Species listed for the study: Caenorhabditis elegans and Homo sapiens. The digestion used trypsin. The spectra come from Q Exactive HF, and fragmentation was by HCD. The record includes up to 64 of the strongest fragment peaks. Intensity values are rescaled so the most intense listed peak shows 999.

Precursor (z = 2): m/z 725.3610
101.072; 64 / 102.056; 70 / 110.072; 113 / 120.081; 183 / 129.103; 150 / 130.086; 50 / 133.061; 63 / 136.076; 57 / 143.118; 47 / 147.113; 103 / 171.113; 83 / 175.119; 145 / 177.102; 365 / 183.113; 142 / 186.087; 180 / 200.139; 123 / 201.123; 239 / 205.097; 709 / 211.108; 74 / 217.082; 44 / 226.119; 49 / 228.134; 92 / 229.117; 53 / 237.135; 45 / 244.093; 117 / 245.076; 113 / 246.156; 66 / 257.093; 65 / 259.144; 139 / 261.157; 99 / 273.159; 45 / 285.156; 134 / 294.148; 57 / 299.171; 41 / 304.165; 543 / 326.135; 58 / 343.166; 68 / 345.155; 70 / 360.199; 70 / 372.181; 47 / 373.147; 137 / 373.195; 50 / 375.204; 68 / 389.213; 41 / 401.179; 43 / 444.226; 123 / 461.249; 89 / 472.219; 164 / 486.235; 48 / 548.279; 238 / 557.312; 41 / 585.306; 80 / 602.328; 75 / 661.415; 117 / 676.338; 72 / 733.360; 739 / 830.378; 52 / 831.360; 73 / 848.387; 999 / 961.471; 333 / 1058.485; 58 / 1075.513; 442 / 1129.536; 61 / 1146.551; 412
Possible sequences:
1) GFVANIDGQSTNAR, secure
Modified residues: none
Theoretical neutral mass: 1448.7008 Da
Matched intensity: 75%
Bond coverage: 12 of 13
From protein: Secreted protein (CELE_Y37D8A.19, Q9XWU9)
Residues: 40-53
Organism: Caenorhabditis elegans
Precursor neutral mass: 1448.707 Da
Specificity: one end was not made by the enzyme
Annotated peaks: 101.072 [Imm-Q], 120.081 [Imm-F], 143.118 [int VA-CO], 171.113 [int VA], 175.119 [y1], 177.102 [a2], 186.087 [int AN], 200.139 [int NI-CO], 201.123 [int ID-CO], 205.097 [b2], 228.134 [int NI], 229.117 [int ID], 246.156 [y2], 285.156 [int VAN], 299.171 [int ANI], 304.165 [b3], 360.199 [y3], 375.204 [b4], 444.226 [y4-NH3], 461.249 [y4], 472.219 [b5-NH3], 548.279 [y5], 585.306 [b6-NH3], 602.328 [b6], 676.338 [y6], 733.360 [y7], 830.378 [y8-H2O], 831.360 [y8-NH3], 848.387 [y8], 961.471 [y9], 1058.485 [y10-NH3], 1075.513 [y10], 1146.551 [y11]